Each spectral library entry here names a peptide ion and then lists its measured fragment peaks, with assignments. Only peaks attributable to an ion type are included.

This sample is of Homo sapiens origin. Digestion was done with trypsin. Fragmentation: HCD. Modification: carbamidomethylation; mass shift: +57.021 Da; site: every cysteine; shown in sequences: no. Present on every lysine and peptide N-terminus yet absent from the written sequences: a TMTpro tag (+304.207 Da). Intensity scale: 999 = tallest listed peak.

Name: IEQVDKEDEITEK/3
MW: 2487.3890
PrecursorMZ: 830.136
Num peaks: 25
305.213 712 intact tag
390.302 397 a1
418.297 721 b1
451.318 999 y1
547.339 542 b2
580.359 355 y2
647.404 139 a3
661.402 151 b6^2
675.398 441 b3
681.408 858 y3
725.922 166 b7^2
774.464 311 b4
783.435 542 b8^2
794.492 331 y4
800.457 431 y8^2
824.131 343 precursor-H2O^3
847.956 437 b9^2
857.970 202 y9^2
889.491 699 b5
904.500 240 b10^2
923.533 498 y5
1019.537 263 b12^2
1036.051 242 y12^2
1036.555 399 y12^2 M+1
1038.563 257 y6
Chance of being right: 99%

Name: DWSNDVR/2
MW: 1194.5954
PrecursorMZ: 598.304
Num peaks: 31
157.108 13 y1-H2O
158.092 74 y1-NH3
159.091 91 imm(W)
175.118 326 y1
202.082 16 internal-SN
230.076 20 internal-ND
257.160 78 y2-NH3
274.118 24 internal-WS
274.186 999 y2
305.213 18 intact tag
317.108 24 internal-SND
372.187 19 y3-NH3
389.214 16 y3
420.240 140 b1
486.229 21 y4-NH3
503.187 18 internal-WSND
503.255 15 y4
578.324 21 a2
589.789 18 precursor-NH3^2
590.288 21 y5
606.318 48 b2
675.340 12 b3-H2O
693.350 39 b3
758.355 14 y6-H2O
759.339 15 y6-NH3
776.365 329 y6
807.393 26 b4
904.408 11 b5-H2O
905.393 14 b5-NH3
922.420 389 b5
1021.488 15 b6
Chance of being right: 99%

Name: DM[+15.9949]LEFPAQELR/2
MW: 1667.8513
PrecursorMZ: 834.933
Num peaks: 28
120.080 38 imm(F)
158.092 34 y1-NH3
175.119 119 y1
271.176 21 y2-NH3
288.202 105 y2
297.155 52 internal-PAQ
305.213 37 intact tag
392.245 43 a1
420.240 83 b1
426.197 47 internal-PAQE
503.277 27 b2-CH4SO
567.276 18 b2
616.364 19 b3-CH4SO
696.365 42 y6-NH3
713.392 84 y6
745.402 79 b4-CH4SO
802.931 999 precursor-CH4SO^2
809.401 45 b4
825.926 18 precursor-H2O^2
843.433 21 y7-NH3
860.459 116 y7
892.471 70 b5-CH4SO
956.469 48 b5
989.502 40 y8
1102.585 54 y9
1185.623 164 y10-CH4SO
1249.618 26 y10
1317.659 18 b9-CH4SO
Chance of being right: 99%

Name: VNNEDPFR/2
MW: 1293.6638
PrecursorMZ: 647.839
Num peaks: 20
120.080 81 imm(F)
158.092 62 y1-NH3
175.118 335 y1
217.133 102 internal-PF-CO
245.128 43 internal-PF
305.160 72 y2-NH3
305.213 129 intact tag
322.186 25 y2
401.228 26 y3-H2O
402.212 120 y3-NH3
404.281 67 b1
419.239 999 y3
518.324 30 b2
534.264 35 y4
615.344 126 b3-NH3
632.365 26 b3
761.409 46 b4
859.408 24 b5-NH3
876.435 340 b5
891.391 31 y7
Chance of being right: 99%

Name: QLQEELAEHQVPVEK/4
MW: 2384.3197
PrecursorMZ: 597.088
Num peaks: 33
169.133 431 internal-VP-CO
197.128 172 internal-VP
241.081 116 internal-EE-H2O
242.149 54 internal-LQ
249.097 59 internal-EH-H2O
259.092 90 internal-EE
266.124 176 internal-HQ
267.108 96 internal-EH
281.679 58 y2-H2O^2
305.213 295 intact tag
338.145 65 internal-AEH
388.745 157 y4^2
395.166 84 internal-EHQ
405.276 93 a1
433.271 999 b1
451.318 706 y1
466.203 112 internal-AEHQ
518.360 82 a2
546.355 477 b2
562.350 125 y2-H2O
580.361 790 y2
674.413 243 b3
679.429 237 y3
691.863 160 b9^2
755.892 432 b10^2
776.481 607 y4
803.454 136 b4
805.425 266 b11^2
875.549 73 y5
932.498 249 b5
1045.581 106 b6
1116.619 80 b7
1245.660 227 b8
Chance of being right: 99%